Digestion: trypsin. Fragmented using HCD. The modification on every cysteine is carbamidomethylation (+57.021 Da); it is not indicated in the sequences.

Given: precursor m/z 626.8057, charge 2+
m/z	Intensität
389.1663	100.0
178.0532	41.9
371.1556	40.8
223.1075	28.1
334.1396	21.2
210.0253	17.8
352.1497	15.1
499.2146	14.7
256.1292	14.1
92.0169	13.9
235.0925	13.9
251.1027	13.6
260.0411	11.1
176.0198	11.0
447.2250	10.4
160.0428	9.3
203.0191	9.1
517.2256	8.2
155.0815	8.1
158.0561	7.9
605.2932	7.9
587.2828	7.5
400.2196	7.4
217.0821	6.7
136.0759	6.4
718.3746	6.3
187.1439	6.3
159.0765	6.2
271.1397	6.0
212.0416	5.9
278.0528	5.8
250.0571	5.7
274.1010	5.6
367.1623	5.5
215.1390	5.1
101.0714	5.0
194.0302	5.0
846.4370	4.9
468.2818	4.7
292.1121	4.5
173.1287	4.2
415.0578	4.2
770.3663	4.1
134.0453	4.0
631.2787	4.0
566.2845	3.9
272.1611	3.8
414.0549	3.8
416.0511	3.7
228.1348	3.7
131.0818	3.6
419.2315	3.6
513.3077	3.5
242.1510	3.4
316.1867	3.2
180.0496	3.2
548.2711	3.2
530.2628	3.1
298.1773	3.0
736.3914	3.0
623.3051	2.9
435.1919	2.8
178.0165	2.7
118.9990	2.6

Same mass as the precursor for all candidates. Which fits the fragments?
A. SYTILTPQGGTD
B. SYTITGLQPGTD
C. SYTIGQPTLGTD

The answer is B. Matched b and y ions by option: 5 for A, 10 for B and 5 for C.

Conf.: 0.99
Ions assigned:
389.17 → y4
371.16 → y4-18
223.11 → a2
334.14 → b3-18
352.15 → b3
499.21 → y5-18
256.13 → int. PGT
235.09 → y2
251.10 → b2
447.23 → b4-18
517.23 → y5
155.08 → int. PG
605.29 → b6-18
400.22 → int. TGLQ
217.08 → y2-18
136.08 → immonium Y
718.37 → b7-18
187.14 → int. TI-28
159.08 → int. TG
274.10 → y3-18
215.14 → int. TI
101.07 → immonium Q
846.44 → b8-18
292.11 → y3
770.37 → y8-18
134.05 → y1
566.28 → b5
272.16 → int. ITG
131.08 → int. TG-28
242.15 → int. LQ
316.19 → int. TIT
548.27 → b5-18
298.18 → int. TIT-18
736.39 → b7
623.31 → b6